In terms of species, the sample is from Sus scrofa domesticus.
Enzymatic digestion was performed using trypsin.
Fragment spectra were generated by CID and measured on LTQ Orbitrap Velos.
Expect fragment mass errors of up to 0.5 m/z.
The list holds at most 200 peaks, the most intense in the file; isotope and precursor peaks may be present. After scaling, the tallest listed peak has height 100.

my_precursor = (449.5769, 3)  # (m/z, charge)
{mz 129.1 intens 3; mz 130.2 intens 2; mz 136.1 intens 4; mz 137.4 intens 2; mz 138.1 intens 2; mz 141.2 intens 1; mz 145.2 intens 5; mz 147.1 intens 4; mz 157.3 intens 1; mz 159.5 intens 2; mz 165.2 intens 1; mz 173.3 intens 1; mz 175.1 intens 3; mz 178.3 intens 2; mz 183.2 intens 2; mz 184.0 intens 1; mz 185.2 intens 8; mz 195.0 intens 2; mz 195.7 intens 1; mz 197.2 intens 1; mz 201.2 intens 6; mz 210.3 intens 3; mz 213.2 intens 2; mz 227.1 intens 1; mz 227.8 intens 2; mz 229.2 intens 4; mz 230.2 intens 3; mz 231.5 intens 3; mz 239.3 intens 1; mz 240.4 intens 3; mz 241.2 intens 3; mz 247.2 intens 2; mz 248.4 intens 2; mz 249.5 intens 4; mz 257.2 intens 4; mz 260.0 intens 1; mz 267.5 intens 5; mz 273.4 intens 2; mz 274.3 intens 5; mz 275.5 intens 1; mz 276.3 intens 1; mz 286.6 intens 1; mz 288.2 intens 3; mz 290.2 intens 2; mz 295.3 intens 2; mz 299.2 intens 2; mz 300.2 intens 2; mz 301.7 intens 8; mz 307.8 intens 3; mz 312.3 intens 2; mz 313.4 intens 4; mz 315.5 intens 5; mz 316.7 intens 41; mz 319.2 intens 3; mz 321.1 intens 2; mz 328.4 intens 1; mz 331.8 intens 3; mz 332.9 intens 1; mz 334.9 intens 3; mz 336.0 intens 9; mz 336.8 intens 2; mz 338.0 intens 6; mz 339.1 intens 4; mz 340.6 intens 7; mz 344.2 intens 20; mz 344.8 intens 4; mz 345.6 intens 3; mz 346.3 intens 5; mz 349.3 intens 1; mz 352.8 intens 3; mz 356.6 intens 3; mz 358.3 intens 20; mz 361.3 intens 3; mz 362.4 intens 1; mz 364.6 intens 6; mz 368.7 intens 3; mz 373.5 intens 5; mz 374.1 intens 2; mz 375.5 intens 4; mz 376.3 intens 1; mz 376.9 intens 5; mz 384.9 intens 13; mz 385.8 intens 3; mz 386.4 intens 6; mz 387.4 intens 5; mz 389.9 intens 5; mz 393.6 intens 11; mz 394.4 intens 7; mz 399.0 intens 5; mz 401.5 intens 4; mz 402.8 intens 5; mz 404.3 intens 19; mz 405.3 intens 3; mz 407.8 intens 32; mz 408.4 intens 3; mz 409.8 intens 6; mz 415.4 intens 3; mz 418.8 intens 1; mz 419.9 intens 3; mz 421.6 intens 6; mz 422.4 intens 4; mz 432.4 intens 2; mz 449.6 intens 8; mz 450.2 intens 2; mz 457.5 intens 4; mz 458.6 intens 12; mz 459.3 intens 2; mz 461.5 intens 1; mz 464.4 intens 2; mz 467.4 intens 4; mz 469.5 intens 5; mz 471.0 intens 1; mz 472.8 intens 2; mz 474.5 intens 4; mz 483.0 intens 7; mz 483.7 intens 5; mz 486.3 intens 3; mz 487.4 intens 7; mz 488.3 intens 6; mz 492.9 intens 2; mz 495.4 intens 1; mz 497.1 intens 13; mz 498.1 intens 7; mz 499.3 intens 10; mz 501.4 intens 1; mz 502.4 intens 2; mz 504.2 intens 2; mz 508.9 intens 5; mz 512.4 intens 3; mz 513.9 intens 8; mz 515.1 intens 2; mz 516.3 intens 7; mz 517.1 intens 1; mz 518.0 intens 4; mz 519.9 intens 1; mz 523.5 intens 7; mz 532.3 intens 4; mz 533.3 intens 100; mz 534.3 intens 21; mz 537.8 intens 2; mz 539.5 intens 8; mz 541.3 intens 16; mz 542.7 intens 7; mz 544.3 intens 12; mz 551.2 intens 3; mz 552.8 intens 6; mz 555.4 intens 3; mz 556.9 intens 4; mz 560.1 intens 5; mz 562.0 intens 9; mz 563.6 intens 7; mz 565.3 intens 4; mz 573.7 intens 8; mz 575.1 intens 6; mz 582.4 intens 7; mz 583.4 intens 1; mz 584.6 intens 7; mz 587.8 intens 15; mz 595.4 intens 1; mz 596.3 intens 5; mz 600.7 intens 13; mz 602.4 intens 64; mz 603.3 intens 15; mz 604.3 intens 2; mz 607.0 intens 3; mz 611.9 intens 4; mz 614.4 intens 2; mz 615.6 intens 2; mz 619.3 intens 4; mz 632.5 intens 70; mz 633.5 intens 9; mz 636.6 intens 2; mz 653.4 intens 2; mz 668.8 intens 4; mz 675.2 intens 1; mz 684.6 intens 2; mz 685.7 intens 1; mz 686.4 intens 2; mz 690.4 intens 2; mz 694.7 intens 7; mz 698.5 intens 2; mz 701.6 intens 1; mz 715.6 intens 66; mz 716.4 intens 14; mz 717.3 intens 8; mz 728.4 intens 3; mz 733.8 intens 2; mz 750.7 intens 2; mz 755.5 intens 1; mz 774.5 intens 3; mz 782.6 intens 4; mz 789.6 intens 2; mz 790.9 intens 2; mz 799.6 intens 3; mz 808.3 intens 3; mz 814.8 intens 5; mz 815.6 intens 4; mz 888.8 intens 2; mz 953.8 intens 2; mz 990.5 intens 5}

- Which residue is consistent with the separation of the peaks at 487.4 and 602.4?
  The distance between the peaks is 115.0, which fits the residue mass of aspartate (D), 115.0.

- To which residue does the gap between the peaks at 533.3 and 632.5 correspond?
  The distance between the peaks is 99.2, which fits the residue mass of valine (V), 99.1.

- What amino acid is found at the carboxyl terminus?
  The residue is lysine (K).

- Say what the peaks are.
  y1 147.1, b6²⁺ 301.7, b3 313.4, y5²⁺ 316.7, b7²⁺ 358.3, y3 404.3, y3 13C 405.3, b8²⁺ 407.8, b5 487.4, y4 533.3, y4 13C 534.3, b6 602.4, b6 13C 603.3, y5 632.5, y5 13C 633.5, b7 715.6, b7 13C 716.4

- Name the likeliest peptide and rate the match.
  KALSSDIVEEQK (prob. 99%)